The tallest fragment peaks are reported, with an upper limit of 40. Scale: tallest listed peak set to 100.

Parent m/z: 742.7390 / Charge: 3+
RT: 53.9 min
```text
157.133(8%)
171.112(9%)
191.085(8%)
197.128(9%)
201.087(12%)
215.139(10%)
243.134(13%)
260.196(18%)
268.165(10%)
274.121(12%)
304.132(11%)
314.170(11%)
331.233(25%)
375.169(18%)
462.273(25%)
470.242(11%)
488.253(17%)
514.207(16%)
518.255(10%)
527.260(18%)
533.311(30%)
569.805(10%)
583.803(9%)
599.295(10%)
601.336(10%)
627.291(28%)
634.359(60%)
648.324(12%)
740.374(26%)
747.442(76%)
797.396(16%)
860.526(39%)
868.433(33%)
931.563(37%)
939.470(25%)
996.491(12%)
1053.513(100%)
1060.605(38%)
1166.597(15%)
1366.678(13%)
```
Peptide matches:
#1 SMTGHLLGAAGGIEAIITAMALK, 99%
Modified residues: none | Calculated mass: 2225.1912 Da | Explained intensity: 94% | Cleavages seen: 17 of 22 | From protein: 3-oxoacyl-[acyl-carrier-protein] synthase 2 (fabF, L7VRH8) | Neutral mass: 2225.195 Da | Residues the ladder does not order: S1-H5, L22-K23
Peak annotations: 171.11 LG internal, 191.09 a(2), 197.13 IT-H2O internal, 201.09 EA internal, 215.14 IT internal, 243.13 IE internal, 260.20 y(2), 274.12 AMA internal, 304.13 TAM internal, 314.17 IEA internal, 331.23 y(3), 375.17 TAMA internal, 462.27 y(4), 470.24 b(10)^2, 514.21 b(5), 518.26 b(12)-H2O^2, 527.26 b(12)^2, 533.31 y(5), 583.80 b(13)^2, 599.30 a(6), 627.29 b(6), 634.36 y(6), 648.32 b(14)^2, 740.37 b(7), 747.44 y(7), 797.40 b(8), 860.53 y(8), 868.43 b(9), 931.56 y(9), 939.47 b(10), 996.49 b(11), 1053.51 b(12), 1060.61 y(10), 1166.60 b(13), 1366.68 b(15)

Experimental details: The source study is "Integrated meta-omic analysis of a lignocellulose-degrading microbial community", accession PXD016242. Sample conditions: organism: SEM1b microbial consortium (Ruminiclostridium thermocellum, Coprothermobacter proteolyticus, Methanothermobacter thermautotrophicus and others); material: cells from culture; medium: spruce cellulose medium; time: 18 h. The digest was prepared with trypsin. Peptides were fragmented with HCD and the spectra were recorded on Q Exactive.